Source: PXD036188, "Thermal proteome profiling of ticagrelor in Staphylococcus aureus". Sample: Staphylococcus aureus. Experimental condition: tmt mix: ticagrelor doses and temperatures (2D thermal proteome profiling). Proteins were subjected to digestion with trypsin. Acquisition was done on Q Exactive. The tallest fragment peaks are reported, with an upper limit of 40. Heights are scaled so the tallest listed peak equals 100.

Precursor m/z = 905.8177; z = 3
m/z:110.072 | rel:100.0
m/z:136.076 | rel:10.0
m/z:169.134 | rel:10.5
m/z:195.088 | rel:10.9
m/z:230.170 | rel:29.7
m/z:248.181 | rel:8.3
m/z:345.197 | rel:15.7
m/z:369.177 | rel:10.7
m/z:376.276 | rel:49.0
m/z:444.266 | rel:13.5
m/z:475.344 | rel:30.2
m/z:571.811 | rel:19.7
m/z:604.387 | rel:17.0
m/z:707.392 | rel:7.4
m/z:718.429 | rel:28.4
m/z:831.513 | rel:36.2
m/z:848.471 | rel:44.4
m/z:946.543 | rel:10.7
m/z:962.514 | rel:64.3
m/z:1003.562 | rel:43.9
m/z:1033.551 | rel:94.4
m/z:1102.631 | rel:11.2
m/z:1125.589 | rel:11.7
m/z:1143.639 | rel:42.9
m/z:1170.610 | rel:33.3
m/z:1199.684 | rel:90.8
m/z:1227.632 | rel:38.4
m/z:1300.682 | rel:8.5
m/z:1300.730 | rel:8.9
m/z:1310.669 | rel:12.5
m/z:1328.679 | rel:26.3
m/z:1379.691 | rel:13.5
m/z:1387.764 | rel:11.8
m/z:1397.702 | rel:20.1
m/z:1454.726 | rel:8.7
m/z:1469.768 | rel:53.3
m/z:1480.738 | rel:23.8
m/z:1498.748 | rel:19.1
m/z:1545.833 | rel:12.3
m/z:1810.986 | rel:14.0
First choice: [+229.1629]-DVQYLNAHGTSTPVGDLNEVK[+229.1629]
Probability: 99%
Runners-up: nothing close
Elemental formula: C113[13C]8H193N29[15N]2O39
Precursor error: +1.2 ppm
Cleavages seen: 18 of 20
Stretches of unproven order: Q3-L5
Peak assignments: y1 376.276; y2 475.344; y3 604.387; y4 718.429; y5 831.513; y6 946.543; y7 1003.562; y8 1102.631; y9 1199.684; y10 1300.730; y11 1387.764; y13 1545.833; b1 345.197; b2 444.266; b5 848.471; b6 962.514; b7 1033.551; b8 1170.610; b9 1227.632; b10 1328.679; b10-H2O 1310.669; b11-H2O 1397.702; b12-H2O 1498.748; a10 1300.682; int. HG 195.088; int. PVGD 369.177; Imm-H 110.072; Imm-Y 136.076; intact tag 230.170